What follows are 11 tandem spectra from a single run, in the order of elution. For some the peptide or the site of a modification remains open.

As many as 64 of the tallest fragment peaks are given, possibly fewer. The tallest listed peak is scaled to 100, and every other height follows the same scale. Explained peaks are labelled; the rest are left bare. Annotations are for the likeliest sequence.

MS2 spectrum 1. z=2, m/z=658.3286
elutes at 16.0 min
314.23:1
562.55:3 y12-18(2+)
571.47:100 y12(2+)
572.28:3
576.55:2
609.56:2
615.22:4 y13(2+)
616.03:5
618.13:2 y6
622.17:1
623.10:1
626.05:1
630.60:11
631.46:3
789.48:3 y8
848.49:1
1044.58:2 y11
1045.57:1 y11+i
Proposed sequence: SSPPSAGNSPSSLK
Chance of being right: 0.90
Bonds covered: 5 of 13
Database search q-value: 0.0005
Protein: Krueppel-like factor 3 (KLF3, P57682)
Position in protein: 70-83
Residues whose order the peaks leave open: P4-A6, G7-N8, S9-K14

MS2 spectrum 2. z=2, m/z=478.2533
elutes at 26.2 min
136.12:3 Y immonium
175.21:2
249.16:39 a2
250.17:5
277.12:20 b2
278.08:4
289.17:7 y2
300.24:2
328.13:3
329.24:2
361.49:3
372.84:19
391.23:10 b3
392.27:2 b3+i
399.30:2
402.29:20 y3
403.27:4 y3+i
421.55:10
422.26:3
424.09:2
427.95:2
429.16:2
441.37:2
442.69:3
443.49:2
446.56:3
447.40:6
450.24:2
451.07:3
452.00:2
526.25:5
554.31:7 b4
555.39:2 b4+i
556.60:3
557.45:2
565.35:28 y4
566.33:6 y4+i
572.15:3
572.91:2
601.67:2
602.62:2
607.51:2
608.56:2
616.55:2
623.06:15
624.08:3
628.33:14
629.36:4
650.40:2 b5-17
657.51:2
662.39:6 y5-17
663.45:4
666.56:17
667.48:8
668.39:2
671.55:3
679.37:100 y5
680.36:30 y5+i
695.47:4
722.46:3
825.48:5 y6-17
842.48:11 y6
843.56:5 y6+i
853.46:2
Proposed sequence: IYNYLNR
Chance of being right: 0.99
Bonds covered: 5 of 6
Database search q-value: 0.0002
Protein: E3 SUMO-protein ligase ZNF451 (ZNF451, Q9Y4E5)
Position in protein: 931-937
Residues whose order the peaks leave open: N6-R7

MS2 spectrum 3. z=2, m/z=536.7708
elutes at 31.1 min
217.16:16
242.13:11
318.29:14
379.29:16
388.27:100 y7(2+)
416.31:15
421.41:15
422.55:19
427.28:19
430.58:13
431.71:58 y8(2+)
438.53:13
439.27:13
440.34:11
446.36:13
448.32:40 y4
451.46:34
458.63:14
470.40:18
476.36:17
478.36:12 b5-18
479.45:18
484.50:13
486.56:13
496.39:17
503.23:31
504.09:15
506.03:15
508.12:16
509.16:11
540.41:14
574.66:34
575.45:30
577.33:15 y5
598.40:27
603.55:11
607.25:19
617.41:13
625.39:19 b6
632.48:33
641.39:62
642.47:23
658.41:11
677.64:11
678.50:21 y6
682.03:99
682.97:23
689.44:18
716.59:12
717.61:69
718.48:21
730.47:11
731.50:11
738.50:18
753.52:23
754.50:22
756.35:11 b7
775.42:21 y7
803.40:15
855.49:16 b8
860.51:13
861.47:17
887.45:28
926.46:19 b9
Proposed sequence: (-17.03)-QVSPTEMVAK
Chance of being right: 0.99
Bonds covered: 8 of 9
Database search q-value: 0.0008
Protein: BEN domain-containing protein 3 (BEND3, Q5T5X7)
Position in protein: 230-239
Residues whose order the peaks leave open: Q1-V2

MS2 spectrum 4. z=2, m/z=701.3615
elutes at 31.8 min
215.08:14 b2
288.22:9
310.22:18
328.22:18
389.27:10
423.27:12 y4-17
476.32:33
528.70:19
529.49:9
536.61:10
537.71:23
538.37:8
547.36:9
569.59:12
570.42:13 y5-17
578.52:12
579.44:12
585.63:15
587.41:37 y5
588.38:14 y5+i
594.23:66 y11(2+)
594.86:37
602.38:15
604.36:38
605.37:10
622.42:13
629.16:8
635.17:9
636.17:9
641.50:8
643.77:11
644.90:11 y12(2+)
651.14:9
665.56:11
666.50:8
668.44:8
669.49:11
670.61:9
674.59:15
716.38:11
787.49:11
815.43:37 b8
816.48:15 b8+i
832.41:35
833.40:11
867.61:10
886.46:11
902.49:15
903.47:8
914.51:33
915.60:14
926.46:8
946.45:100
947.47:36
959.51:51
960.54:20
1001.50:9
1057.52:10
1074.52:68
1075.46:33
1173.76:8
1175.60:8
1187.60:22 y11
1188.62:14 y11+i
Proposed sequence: LTNQAGETFAPPR
Chance of being right: 0.50
Next best: RGLDSSGPRYHR selected as M+1 - 0.05

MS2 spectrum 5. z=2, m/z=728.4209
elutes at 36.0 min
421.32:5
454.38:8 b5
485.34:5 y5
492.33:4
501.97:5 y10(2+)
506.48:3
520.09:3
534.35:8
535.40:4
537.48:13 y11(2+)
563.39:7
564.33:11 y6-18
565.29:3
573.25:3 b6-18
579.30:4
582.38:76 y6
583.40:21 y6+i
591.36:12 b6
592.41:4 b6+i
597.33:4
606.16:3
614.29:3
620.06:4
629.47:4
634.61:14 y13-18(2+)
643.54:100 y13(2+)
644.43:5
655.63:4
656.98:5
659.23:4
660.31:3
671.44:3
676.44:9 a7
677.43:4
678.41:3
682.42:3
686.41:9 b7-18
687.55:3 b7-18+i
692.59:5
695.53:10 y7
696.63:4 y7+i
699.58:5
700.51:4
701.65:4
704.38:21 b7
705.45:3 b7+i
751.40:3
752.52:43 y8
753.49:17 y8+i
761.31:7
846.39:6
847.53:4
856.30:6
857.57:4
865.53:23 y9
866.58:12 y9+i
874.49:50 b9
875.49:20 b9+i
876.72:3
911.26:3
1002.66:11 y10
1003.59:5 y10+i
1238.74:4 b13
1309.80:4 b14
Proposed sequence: GLPDAHLGLPPGLAK
Chance of being right: 0.99
Bonds covered: 10 of 14
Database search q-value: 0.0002
Protein: Protein Wiz (WIZ, O95785)
Position in protein: 919-933
Residues whose order the peaks leave open: G1-L2, P3-D4, P11-L13

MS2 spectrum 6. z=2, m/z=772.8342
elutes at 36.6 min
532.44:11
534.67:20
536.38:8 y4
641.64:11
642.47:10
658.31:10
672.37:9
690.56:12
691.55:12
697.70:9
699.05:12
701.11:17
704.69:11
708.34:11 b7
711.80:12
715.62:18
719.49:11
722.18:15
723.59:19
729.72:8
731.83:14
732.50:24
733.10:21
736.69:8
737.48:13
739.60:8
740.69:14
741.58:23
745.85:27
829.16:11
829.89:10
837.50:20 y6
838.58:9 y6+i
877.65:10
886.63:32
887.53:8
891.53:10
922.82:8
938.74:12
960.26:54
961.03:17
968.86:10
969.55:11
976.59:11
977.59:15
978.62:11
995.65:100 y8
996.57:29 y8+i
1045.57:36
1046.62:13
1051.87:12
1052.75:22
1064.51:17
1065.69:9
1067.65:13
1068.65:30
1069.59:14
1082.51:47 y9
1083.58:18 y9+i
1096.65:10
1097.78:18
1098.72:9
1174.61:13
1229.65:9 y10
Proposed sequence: EDAFSGTDWM(+15.99)LEK
Chance of being right: 0.99
Bonds covered: 5 of 12
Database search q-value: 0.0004
Protein: Cyclic AMP-dependent transcription factor ATF-4 (ATF4, P18848)
Position in protein: 76-88
Residues whose order the peaks leave open: E1-A3, G6-T7, D8-W9, M10-K13

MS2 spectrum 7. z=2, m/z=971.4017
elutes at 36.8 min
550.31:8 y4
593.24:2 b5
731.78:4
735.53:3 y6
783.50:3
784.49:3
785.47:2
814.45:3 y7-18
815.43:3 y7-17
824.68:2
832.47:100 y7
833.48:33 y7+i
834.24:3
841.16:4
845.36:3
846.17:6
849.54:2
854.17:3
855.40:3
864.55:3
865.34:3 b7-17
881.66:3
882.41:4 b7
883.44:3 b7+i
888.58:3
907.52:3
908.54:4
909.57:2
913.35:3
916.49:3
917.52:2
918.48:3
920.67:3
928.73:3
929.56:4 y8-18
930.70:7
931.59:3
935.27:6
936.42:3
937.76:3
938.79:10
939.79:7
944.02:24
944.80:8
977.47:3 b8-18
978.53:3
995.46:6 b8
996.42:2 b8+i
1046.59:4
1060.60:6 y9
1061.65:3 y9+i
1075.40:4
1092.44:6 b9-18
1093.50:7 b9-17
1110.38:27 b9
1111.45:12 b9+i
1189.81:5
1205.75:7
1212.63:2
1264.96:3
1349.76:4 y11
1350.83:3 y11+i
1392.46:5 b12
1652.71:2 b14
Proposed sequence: SDNEM(+15.99)C(+57.02)ELDPGQFIDR
Chance of being right: 0.99
Bonds covered: 7 of 15
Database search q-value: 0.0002
Protein: Prospero homeobox protein 1 (PROX1, Q92786)
Position in protein: 295-310
Residues whose order the peaks leave open: S1-M5, C6-E7, G11-Q12, F13-I14, D15-R16

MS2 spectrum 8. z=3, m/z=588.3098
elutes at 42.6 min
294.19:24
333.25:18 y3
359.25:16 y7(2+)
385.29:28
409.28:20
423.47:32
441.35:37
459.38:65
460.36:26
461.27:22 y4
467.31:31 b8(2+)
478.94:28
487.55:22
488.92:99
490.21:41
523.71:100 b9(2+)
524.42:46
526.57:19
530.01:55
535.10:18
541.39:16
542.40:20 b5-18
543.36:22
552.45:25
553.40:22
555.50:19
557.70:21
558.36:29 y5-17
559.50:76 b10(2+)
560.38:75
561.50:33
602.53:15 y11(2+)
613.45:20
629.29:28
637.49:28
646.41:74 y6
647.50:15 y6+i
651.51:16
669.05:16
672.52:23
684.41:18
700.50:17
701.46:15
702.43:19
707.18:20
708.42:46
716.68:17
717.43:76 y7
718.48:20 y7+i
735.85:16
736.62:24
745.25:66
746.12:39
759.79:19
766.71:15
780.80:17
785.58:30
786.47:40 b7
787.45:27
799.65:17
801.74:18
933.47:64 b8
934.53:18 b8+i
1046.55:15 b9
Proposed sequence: PSVYIPEFIAANQSAR
Chance of being right: 0.90
Bonds covered: 7 of 15
Residues whose order the peaks leave open: P1-I5, P6-E7, A11-N12, S14-R16

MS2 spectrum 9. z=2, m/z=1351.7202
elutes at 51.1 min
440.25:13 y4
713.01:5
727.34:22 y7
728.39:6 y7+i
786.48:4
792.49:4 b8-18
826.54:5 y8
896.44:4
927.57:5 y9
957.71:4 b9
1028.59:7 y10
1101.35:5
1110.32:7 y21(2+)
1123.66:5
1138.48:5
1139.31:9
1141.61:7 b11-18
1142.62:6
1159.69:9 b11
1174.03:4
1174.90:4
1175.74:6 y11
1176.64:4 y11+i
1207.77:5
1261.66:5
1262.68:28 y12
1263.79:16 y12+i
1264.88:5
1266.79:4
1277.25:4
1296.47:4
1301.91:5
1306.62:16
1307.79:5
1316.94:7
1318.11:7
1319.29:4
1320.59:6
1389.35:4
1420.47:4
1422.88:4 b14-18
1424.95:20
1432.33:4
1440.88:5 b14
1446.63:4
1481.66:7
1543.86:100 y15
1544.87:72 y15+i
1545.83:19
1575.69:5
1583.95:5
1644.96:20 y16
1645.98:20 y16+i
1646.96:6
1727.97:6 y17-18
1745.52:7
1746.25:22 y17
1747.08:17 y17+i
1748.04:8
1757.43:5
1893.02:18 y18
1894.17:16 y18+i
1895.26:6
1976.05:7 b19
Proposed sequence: LLEAGPTQFTTPLASFTTVASEPPVK
Chance of being right: 0.99
Bonds covered: 12 of 25
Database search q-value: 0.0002
Protein: Bromodomain-containing protein 8 (BRD8, Q9H0E9)
Position in protein: 270-295
Residues whose order the peaks leave open: L1-G5, P6-Q8, P12-A14, A20-E22, P23-K26

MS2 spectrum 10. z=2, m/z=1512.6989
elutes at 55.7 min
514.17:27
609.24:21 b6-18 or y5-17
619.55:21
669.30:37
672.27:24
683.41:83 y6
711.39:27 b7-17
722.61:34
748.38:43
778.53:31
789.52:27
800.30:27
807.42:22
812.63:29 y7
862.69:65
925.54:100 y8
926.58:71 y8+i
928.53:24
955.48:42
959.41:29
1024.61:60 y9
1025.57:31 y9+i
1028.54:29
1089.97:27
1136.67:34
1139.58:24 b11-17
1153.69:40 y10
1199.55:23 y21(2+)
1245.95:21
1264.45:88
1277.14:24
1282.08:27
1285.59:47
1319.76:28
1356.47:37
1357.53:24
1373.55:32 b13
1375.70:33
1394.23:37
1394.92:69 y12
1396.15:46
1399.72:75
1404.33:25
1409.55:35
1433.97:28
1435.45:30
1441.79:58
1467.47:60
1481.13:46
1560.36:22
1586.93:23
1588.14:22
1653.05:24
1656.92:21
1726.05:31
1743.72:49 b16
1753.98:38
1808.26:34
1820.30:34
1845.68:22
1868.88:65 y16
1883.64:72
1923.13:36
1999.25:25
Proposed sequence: LDLNGNTLGEEGC(+57.02)EQLQEVLEGFNM(+15.99)AK
Chance of being right: 0.90
Bonds covered: 10 of 26
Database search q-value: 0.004
Protein: Ran GTPase-activating protein 1 (RANGAP1, P46060)
Position in protein: 326-352
Residues whose order the peaks leave open: L1-N6, T7-E11, G12-C13, E14-Q15, G22-K27

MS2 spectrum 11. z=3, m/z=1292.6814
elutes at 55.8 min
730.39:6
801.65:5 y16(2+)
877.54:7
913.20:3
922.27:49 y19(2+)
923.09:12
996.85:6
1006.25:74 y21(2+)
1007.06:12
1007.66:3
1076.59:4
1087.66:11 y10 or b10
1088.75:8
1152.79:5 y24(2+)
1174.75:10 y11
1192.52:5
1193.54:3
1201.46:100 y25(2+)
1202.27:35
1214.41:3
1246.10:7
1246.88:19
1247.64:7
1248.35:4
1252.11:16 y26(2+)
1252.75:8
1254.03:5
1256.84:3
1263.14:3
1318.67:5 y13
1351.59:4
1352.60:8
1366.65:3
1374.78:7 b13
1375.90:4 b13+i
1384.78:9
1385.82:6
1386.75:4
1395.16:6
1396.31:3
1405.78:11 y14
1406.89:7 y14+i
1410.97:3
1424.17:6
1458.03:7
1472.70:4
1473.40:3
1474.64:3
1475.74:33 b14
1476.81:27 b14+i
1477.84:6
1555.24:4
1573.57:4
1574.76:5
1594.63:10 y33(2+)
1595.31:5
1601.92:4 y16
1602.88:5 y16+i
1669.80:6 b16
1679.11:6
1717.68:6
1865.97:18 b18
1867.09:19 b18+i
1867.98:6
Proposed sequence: YLMLPAPMLGSAETPPPVPAPGSPVSGSSPFATQVGVIR
Chance of being right: 0.90
Bonds covered: 11 of 38
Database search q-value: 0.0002
Protein: Transcription intermediary factor 1-alpha (TRIM24, O15164)
Position in protein: 88-126
Residues whose order the peaks leave open: Y1-A6, P7-E13, P17-V18, P19-A20, P21-S23, P24-V25, G27-S28, S29-R39

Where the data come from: Sample from Homo sapiens. Conditions of this sample: strain: HEK293 Flp-In T-REx; material: cells; genotype: tetracycline-inducible BirA*-glucocorticoid receptor (wild type GR); treatment: vehicle (ethanol); time: 2 h; temperature: 37 °C (no heat shock); extract: SUMO2/3 immunoprecipitation. Digested with trypsin. Data were collected with CID fragmentation on LTQ Orbitrap Elite. Fragment masses are of low resolution, good to about 0.5 m/z.